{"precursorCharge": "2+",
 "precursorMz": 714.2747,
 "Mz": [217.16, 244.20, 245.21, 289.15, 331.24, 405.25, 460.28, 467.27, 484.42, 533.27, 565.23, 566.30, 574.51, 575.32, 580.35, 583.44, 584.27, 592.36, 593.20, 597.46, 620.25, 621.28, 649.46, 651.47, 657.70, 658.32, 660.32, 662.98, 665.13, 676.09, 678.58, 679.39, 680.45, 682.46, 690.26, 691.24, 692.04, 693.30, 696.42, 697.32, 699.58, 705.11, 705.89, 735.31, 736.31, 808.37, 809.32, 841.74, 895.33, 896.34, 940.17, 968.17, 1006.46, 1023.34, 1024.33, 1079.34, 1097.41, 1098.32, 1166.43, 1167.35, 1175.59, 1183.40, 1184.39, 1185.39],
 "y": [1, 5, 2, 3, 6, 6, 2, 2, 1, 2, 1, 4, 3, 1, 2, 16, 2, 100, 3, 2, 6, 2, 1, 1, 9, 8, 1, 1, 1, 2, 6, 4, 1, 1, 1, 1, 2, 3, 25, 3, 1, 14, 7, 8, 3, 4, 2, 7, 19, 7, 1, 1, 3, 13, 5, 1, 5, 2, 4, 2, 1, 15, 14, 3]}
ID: LMC(cam)QC(cam)DC(cam)ESPK [almost certain, 99%]
Formula: C54H90N16O21S4 | Monoisotopic mass: 1426.5349 Da | Matched intensity: 66% | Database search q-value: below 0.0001 | Stretches of unproven order: P10-K11
Fragment assignments:
  592.36 y9++
  895.33 y7
  583.44 y9-H2O++
  1183.40 y9
  705.11 p-H2O++
  1023.34 y8
  657.70 y10++
  735.31 y6
  896.34 y7 iso1
  620.25 y5
  331.24 y3
  405.25 b3
  1097.41 b8
  1024.33 y8 iso1
  244.20 y2
  808.37 b6
  1006.46 y8-NH3
  693.30 b5
  736.31 y6 iso1
  621.28 y5 iso1
  460.28 y4
  533.27 b4
  1098.32 b8 iso1
  809.32 b6 iso1

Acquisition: Sample source (organism): Magallana gigas. Recorded for this sample: material: gill mitochondria; extract: phosphoprotein-enriched mitochondrial proteins. enzyme=trypsin. Fragment tolerance: 0.5 m/z.